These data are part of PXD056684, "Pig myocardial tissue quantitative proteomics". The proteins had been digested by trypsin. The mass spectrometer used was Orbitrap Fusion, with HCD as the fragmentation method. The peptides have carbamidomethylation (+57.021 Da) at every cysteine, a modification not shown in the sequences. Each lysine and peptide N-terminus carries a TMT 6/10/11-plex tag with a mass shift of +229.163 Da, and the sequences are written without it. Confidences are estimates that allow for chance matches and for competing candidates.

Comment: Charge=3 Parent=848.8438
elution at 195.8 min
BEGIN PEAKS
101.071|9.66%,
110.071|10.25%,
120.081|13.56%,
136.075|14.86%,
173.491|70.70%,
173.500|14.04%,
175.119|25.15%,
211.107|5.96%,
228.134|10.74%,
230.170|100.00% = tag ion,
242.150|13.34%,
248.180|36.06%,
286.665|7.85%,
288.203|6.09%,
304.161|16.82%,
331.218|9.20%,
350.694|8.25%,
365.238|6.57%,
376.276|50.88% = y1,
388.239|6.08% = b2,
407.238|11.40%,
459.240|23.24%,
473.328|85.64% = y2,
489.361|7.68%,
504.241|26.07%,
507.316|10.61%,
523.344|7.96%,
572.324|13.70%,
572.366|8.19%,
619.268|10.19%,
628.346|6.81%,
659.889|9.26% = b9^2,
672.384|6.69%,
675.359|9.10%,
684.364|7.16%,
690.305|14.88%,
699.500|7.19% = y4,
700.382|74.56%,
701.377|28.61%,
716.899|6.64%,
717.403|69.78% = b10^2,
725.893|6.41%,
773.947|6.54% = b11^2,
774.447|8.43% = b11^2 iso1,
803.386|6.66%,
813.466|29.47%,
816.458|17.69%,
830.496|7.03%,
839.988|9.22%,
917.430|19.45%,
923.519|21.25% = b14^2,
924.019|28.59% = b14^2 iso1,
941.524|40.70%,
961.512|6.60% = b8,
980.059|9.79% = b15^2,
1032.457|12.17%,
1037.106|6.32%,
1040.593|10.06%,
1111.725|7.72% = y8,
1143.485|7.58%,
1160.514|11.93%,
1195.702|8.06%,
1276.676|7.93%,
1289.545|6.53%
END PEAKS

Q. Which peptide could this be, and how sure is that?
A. {"ASASSTNLKDILADLIPK": "99%"}

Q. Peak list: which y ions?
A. y1, y2, y4 and y8.